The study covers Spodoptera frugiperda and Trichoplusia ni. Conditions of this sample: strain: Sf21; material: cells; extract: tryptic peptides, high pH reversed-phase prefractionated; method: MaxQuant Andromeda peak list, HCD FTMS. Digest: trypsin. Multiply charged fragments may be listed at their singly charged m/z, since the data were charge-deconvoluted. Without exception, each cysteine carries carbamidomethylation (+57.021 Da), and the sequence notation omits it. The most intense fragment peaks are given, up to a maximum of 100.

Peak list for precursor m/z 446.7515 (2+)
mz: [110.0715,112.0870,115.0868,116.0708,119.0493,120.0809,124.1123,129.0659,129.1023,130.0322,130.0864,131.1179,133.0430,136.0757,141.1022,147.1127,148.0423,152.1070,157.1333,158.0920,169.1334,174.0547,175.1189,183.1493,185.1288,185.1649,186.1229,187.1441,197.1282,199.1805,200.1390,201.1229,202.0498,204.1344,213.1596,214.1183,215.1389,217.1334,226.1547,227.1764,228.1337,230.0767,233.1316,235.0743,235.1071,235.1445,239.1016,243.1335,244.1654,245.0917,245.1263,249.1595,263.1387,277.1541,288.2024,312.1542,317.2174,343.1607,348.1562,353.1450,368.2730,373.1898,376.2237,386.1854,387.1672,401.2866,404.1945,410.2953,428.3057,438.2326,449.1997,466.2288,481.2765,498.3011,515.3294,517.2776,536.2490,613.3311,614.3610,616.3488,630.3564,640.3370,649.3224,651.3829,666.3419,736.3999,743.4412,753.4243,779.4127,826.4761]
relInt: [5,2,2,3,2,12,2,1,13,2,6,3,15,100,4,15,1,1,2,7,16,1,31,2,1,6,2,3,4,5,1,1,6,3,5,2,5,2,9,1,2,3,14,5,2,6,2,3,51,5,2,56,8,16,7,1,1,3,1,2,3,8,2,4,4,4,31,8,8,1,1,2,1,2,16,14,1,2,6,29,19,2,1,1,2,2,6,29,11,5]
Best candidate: LYVICPK (confidence 0.99)
PTMs: only the fixed ones | Molecular formula: C42H69N9O10S | Precursor mass error: -0.4 ppm | Backbone bonds with an ion: 6 of 6 | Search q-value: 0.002 | Source protein: Ribosomal protein (SFRICE_022352, A0A2H1VQQ5) | Measured neutral mass: 891.488 Da | Stretches of unproven order: none
Peak annotations: 129.1023 is y1-H2O | 130.0864 is y1-NH3 | 133.0430 is C(cam) immonium | 136.0757 is Y immonium | 147.1127 is y1 | 185.1649 is internal VI-CO | 213.1596 is internal VI | 226.1547 is y2-H2O | 235.1445 is internal YV-CO | 244.1654 is y2 | 249.1595 is a2 | 263.1387 is internal YV | 277.1541 is b2 | 373.1898 is internal VIC | 376.2237 is b3 | 386.1854 is y3-H2O | 387.1672 is y3-NH3 | 404.1945 is y3 | 438.2326 is parent-NH3++ | 517.2776 is y4 | 616.3488 is y5 | 779.4127 is y6